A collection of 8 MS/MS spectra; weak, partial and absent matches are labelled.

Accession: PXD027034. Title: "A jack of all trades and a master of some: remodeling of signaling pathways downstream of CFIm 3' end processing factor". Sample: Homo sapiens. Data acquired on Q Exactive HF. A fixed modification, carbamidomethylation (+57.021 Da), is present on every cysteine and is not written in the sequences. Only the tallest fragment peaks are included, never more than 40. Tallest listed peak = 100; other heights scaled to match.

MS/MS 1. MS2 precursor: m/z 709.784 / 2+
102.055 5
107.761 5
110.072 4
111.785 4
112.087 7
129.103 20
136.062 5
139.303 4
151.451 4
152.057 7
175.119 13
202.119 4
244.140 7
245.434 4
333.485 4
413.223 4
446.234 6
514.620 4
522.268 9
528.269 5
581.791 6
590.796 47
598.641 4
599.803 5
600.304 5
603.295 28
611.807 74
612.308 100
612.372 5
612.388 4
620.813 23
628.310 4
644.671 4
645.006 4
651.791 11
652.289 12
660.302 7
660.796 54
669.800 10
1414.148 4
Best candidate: unassigned

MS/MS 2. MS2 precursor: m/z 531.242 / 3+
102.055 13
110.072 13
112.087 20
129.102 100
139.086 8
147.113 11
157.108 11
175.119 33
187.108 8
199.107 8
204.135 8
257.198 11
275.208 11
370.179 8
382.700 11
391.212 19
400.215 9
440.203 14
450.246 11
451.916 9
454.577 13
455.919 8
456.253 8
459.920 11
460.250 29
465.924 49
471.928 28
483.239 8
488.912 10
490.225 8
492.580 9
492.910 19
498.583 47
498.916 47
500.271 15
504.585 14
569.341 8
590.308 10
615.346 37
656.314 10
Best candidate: unknown

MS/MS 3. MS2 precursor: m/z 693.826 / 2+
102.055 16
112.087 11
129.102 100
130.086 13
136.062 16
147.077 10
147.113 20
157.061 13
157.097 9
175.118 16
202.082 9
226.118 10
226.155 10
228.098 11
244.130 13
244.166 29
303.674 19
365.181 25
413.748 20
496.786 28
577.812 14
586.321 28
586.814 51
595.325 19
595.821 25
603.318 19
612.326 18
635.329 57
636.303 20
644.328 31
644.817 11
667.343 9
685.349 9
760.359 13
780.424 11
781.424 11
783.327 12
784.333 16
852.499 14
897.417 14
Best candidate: no confident match

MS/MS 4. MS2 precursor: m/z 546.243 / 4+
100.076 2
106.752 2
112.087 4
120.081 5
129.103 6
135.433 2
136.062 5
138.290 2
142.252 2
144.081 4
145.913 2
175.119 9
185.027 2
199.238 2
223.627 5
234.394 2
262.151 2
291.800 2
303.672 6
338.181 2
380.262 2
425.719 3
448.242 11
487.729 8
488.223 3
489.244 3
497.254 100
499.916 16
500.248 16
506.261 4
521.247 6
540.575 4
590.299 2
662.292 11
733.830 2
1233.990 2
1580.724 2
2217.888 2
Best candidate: no reliable match

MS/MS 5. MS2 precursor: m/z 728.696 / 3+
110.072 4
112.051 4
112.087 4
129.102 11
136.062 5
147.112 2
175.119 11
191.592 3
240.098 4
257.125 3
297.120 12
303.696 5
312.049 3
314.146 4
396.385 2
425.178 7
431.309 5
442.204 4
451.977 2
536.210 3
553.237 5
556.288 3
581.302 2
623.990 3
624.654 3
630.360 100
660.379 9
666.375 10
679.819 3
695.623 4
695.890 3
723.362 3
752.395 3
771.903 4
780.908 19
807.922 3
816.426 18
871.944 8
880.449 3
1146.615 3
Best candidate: no peptide assigned

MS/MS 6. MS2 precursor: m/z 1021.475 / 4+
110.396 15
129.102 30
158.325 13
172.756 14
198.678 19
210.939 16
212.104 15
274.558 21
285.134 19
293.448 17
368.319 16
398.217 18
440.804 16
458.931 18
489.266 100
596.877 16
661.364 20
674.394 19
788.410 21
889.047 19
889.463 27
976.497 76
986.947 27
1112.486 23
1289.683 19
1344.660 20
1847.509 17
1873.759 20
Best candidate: not identified

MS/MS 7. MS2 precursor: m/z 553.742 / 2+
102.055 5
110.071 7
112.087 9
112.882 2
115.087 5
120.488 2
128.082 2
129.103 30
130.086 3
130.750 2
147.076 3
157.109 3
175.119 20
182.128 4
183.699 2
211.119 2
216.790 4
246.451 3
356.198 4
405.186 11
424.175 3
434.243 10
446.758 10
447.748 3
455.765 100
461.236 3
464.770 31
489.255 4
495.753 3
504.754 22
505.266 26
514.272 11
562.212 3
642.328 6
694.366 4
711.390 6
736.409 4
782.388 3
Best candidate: no confident match

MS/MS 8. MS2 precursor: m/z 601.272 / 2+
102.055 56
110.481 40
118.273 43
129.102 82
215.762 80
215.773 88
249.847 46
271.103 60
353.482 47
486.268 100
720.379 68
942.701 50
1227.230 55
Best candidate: no confident match